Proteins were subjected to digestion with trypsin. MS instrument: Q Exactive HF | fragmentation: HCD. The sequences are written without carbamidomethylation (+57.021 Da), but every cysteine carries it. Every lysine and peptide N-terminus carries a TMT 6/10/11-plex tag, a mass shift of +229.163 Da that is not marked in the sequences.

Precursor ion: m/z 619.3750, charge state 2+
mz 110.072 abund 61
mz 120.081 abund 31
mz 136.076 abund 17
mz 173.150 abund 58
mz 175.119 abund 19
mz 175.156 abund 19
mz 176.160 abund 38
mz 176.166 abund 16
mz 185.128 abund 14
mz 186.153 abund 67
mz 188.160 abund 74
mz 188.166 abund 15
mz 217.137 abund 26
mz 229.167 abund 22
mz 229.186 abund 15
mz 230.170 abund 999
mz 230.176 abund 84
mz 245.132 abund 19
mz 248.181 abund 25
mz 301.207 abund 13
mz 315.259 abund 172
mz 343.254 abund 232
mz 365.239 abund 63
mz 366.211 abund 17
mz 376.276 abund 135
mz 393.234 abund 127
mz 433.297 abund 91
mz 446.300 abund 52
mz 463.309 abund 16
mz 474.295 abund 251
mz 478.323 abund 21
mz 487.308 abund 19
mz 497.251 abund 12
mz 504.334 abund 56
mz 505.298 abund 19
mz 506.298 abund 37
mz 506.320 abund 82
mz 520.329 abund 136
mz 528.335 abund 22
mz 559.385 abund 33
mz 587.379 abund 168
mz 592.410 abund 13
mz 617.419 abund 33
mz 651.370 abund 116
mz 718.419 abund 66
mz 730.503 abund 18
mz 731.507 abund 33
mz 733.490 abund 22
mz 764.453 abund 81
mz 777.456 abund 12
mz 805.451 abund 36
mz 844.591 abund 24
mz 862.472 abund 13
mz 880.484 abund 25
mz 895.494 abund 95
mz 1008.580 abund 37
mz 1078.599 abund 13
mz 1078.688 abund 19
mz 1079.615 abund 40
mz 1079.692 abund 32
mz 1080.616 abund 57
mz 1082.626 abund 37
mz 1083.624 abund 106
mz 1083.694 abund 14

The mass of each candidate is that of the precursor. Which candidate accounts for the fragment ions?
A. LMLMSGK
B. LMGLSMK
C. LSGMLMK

Which one? A, LMLMSGK. Matched ions (b and y): 12 for A, 6 for B and 5 for C.

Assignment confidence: 0.99
Interpreted peaks: intact tag 230.170; a1 315.259; b1 343.254; y1 376.276; y2 433.297; a2 446.300; b2 474.295; y3 520.329; a3 559.385; b3 587.379; y4 651.370; b4 718.419; y5 764.453; a5 777.456; b5 805.451; b6 862.472; y6 895.494